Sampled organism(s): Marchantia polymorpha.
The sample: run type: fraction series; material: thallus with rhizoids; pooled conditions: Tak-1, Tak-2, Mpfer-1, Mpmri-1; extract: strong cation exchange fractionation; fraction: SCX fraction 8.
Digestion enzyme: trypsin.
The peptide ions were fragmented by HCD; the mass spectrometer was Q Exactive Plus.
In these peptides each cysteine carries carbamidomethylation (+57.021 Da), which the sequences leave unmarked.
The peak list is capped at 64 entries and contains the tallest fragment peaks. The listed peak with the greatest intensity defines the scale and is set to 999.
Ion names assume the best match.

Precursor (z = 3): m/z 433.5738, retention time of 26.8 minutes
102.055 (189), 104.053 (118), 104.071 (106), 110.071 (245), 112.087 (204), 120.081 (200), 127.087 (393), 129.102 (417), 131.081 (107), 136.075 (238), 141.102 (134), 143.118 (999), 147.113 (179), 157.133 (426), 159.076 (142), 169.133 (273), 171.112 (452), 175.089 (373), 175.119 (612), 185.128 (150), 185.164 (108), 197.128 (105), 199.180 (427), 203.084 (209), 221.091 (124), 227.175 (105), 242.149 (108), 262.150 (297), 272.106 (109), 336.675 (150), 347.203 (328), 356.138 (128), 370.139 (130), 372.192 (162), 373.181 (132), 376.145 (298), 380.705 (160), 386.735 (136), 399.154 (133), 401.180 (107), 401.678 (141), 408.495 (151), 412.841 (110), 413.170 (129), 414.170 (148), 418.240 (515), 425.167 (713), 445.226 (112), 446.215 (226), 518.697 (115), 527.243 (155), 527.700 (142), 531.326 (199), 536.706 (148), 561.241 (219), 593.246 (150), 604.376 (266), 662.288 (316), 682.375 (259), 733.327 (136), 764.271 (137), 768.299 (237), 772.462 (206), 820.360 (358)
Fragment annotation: {"175.12": "y1 +R", "604.38": "y5", "772.46": "y7 +PA", "386.74": "y7^2", "197.13": "b2 +PV", "527.24": "b5 +ENS", "169.13": "a2", "102.06": "imm(E)", "112.09": "imm(R-NH3)"}
Candidate peptides:
1. PVENSPASTLKR: highly likely
Formula: C55H95N17O19 | Monoisotopic mass: 1297.6990 Da | Precursor mass error: +0.4 ppm | Cleavages seen: 4 of 11 | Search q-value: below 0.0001 | Measured neutral mass: 1297.700 Da | Order not shown by the fragments: P1-V2, E3-S5, P6-A7, S8-K11
Apparently also in the isolation window: M[Oxidation]AHPEGELATAR, charge 3, m/z 433.54; its peaks: y3 347.20, b3 356.14, y4 418.24, y5 531.33, b7 768.30